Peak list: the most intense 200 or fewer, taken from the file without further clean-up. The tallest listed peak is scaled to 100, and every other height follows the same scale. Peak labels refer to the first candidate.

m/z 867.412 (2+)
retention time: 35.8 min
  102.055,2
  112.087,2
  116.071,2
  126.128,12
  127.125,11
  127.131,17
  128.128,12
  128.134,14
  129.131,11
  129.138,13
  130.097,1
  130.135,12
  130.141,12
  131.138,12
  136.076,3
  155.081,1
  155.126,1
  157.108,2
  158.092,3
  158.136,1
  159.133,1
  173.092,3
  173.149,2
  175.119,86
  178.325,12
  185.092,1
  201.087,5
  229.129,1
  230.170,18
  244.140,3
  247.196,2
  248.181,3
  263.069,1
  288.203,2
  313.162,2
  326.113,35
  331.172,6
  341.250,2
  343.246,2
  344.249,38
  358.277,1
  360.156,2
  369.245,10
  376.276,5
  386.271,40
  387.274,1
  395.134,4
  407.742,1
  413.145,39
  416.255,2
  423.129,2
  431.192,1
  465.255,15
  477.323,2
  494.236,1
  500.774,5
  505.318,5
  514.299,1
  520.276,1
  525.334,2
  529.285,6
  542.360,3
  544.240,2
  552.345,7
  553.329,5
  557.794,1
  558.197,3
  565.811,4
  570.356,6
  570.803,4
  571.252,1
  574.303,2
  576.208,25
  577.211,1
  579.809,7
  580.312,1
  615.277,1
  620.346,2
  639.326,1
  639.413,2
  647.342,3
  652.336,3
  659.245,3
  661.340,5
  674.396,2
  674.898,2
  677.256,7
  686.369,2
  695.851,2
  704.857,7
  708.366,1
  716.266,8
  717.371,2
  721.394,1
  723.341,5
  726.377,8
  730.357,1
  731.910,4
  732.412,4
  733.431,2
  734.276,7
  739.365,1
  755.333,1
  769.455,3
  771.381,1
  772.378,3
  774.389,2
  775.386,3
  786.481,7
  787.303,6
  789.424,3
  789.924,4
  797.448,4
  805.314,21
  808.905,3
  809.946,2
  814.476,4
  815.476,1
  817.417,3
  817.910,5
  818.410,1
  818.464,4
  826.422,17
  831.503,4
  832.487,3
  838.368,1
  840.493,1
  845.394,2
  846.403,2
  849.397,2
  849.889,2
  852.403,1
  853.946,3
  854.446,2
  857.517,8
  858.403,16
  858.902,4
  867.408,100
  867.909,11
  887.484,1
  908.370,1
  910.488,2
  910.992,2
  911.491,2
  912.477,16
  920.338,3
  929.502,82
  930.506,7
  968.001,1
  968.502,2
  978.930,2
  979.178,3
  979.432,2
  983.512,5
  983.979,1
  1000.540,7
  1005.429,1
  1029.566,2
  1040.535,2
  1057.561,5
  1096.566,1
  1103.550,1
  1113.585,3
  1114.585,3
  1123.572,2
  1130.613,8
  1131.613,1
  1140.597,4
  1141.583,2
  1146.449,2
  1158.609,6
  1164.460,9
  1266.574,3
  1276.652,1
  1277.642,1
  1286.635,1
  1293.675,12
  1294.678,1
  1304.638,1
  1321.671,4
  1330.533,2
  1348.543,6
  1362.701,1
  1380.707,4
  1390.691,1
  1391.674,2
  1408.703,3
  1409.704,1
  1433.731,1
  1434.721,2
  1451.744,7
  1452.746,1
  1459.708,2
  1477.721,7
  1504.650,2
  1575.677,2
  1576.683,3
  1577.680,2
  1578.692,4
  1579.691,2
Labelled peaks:
- y1 +R, 175.12
- y2 +C(+47.98), 326.11
- y3 +S, 413.15
- y4 +Y, 576.21
- y5 +T, 677.26
- y6 +G, 734.28
- y7 +A, 805.31
- y8 +D, 920.34
- y10 +PF, 1164.46
- y12 +PS, 1348.54
- b1 +(+229.16)-R, 386.27
- b3 +PS, 570.36
- b5 +PF, 814.48
- b6 +D, 929.50
- b6²⁺, 465.26
- b7 +A, 1000.54
- b7²⁺, 500.77
- b8 +G, 1057.56
- b8²⁺, 529.29
- b9 +T, 1158.61
- b9²⁺, 579.81
- b10 +Y, 1321.67
- b10²⁺, 661.34
- b11 +S, 1408.70
- b11²⁺, 704.86
- y1-H2O, 157.11
- y1-NH3, 158.09
- y3-H2O, 395.13
- y4-H2O, 558.20
- y5-H2O, 659.25
- y6-H2O, 716.27
- y7-H2O, 787.30
- y10-H2O, 1146.45
- y12-H2O, 1330.53
- b3-H2O, 552.35
- b3-NH3, 553.33
- b5-NH3, 797.45
- b6-H2O, 911.49
- b6-NH3, 912.48
- b7-NH3, 983.51
- b8-NH3, 1040.54
- b8-H2O²⁺, 520.28
- b9-H2O, 1140.60
- b9-NH3, 1141.58
- b9-H2O²⁺, 570.80
- b10-NH3, 1304.64
- b10-H2O²⁺, 652.34
- b11-H2O, 1390.69
- b11-NH3, 1391.67
- b11-H2O²⁺, 695.85
- a1, 358.28
- a3, 542.36
- a5, 786.48
- a8, 1029.57
- a9, 1130.61
- a10, 1293.68
- a11, 1380.71
- p-H2O²⁺, 858.40
- p²⁺, 867.41
- int. PS, 185.09
- int. PFD, 360.16
- int. PFDA, 431.19
- int. PSPFD, 544.24
- int. PSPFDA, 615.28
- immonium R-NH3, 112.09
- immonium Y, 136.08
- intact tag, 230.17
- tag reporter, 126.13
- tag reporter, 127.13
- tag reporter, 127.13
- tag reporter, 128.13
- tag reporter, 128.13
- tag reporter, 129.13
- tag reporter, 129.14
- tag reporter, 130.14
- tag reporter, 130.14
- tag reporter, 131.14
- b1 iso1, 387.27
- y4 iso1, 577.21
- b9²⁺ iso1, 580.31
- b5 iso1, 815.48
- p-H2O²⁺ iso1, 858.90
- p²⁺ iso1, 867.91
- b6 iso1, 930.51
- a9 iso1, 1131.61
- a10 iso1, 1294.68
- b11 iso1, 1409.70
Match: (+229.16)-RPSPFDAGTYSC(+47.98)R
Assignment confidence: 90%
Modifications: a TMT 6/10/11-plex tag on the N-terminus and trioxidation on C12 | Chemical formula: C70[13C]4H113N20[15N]O25S | Calculated mass: 1732.8042 Da | Protein: Myosin-binding protein C, fast-type (Mybpc2, Q5XKE0) | Measured neutral mass: 1732.809 Da

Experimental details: The material is from Mus musculus. The study asks how the natural compound Corylin delays aging in mice, using proteome, phosphoproteome and lysine acetylome profiling of quadriceps, kidney and liver from male and female mice. Young, aged, and aged Corylin-treated mice are compared, with samples multiplexed by TMT 10-plex labeling alongside a pooled reference channel. These runs are the phosphoproteome part. Sample details: strain: C57BL/6J; material: quadriceps muscle; extract: TiO2 phosphopeptide enrichment (acetyl-lysine flow-through); sex: male; mixed groups: young, aged, aged + Corylin, pooled reference. Digestion of the proteins employed trypsin. Source instrument: Orbitrap Fusion Lumos.